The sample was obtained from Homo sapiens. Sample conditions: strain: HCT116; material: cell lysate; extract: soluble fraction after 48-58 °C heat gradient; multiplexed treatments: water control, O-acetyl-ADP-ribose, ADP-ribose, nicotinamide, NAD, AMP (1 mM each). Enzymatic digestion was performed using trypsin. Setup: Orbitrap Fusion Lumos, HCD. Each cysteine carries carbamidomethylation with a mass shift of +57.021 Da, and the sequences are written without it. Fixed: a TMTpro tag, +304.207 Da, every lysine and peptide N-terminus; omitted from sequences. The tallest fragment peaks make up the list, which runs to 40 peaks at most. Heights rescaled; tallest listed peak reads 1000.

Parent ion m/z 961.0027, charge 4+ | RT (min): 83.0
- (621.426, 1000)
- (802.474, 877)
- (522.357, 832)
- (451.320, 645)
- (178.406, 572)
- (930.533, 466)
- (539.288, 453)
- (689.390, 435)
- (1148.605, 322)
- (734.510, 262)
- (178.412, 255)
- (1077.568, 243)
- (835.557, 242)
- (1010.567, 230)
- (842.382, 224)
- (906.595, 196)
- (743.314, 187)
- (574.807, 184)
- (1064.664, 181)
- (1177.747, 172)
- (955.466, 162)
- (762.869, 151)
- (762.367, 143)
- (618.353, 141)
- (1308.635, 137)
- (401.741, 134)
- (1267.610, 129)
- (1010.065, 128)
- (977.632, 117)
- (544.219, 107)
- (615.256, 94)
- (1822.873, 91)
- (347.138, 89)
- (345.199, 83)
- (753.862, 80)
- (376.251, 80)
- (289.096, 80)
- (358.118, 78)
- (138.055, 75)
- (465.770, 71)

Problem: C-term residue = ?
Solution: Lysine, symbol K.

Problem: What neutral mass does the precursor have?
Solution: Applying (m/z − 1.00728) × 4 yields 3839.982 Da.

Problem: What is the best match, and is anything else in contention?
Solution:
1) ANQAIQM[Oxidation]ACQSLGEPGCTQAQVLSAATIVAK: 99%

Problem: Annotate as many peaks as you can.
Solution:
451.320	y1
522.357	y2
621.426	y3
734.510	y4
835.557	y5
906.595	y6
977.632	y7
1064.664	y8
1177.747	y9
1010.065	y17++
376.251	b1
618.353	b3
689.390	b4
802.474	b5
930.533	b6
1077.568	b7
1148.605	b8
1308.635	b9
1822.873	b14
289.096	int CQ
347.138	int QM[Oxidation]A
544.219	int PGCTQ
615.256	int PGCTQA
1010.567	y17++ M+1

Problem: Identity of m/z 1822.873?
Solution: That peak, m/z 1822.873, is b14: the first 14 residues (ANQAIQMACQSLGE), charge 1+.

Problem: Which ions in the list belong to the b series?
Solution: b1, b3, b4, b5, b6, b7, b8, b9 and b14.

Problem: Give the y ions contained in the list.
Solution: y1, y2, y3, y4, y5, y6, y7, y8, y9 and y17.